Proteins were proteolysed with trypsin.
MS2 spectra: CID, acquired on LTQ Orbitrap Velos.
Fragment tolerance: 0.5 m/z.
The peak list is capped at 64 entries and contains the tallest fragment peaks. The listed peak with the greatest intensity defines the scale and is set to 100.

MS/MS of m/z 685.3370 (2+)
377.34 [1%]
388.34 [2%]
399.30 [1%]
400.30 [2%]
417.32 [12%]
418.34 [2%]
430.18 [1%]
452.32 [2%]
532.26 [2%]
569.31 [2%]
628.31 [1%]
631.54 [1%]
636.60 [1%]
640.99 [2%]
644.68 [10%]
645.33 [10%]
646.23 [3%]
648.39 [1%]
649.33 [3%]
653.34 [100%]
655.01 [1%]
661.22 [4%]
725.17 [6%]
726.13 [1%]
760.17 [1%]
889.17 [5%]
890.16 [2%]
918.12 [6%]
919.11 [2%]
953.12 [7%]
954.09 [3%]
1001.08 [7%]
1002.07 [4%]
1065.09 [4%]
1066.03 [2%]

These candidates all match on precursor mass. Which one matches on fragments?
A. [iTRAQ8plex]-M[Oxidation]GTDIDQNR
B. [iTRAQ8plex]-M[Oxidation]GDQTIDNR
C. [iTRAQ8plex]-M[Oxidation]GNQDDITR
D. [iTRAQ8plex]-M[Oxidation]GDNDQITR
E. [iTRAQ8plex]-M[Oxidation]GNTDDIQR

A

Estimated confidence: 0.99
Marked peaks:
y3: 417.32
y3 iso1: 418.34
b1: 452.32
y5: 645.33
y5 iso1: 646.23
b4: 725.17
b4 iso1: 726.13